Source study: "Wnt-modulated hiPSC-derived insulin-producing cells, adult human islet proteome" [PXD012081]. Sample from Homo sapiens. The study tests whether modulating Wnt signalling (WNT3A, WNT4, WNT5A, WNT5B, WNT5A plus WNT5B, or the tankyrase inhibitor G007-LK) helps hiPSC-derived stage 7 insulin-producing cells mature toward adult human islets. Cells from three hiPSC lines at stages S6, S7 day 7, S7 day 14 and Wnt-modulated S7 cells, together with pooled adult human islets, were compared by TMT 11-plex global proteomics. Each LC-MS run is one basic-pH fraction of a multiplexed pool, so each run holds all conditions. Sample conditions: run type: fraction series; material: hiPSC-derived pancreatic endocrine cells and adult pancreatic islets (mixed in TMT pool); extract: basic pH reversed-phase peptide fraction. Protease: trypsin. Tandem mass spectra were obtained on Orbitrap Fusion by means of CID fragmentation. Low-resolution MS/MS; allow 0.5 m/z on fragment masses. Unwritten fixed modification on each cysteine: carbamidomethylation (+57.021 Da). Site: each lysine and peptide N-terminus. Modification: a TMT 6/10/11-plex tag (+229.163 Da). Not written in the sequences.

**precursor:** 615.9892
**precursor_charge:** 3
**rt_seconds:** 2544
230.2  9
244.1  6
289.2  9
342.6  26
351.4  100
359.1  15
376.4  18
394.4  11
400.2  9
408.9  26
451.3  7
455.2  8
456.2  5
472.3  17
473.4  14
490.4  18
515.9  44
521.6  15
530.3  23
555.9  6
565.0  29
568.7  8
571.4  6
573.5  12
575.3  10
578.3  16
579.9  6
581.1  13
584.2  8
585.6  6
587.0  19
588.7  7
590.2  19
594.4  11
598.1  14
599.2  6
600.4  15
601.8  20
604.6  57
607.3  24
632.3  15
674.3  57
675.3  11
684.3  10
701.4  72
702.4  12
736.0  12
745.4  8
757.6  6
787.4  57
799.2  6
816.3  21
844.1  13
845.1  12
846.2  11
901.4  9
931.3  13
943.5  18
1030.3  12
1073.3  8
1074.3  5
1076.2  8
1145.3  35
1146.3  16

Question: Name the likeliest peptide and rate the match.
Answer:
  CNAVINEDPNNK, 0.99

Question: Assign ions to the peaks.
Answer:
351.4: y4(2+)
701.4: y4
674.3: b4
787.4: b5
604.6: y3
515.9: b7(2+)
1145.3: b8
408.9: y5(2+)
530.3: y7(2+)
816.3: y5
587.0: y8(2+)
376.4: y1
490.4: y2
472.3: y2-H2O
1146.3: b8+i
736.0: b11(2+)
573.5: b8(2+)
702.4: y4+i
675.3: b4+i
575.3: b3
901.4: b6
451.3: b6(2+)

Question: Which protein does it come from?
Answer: Kinesin-like protein KIF1A (KIF1A, Q12756), residues 356 to 367.

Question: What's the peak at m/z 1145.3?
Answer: For m/z 1145.3, the assignment is b8: the first 8 residues (CNAVINED), charge 1+.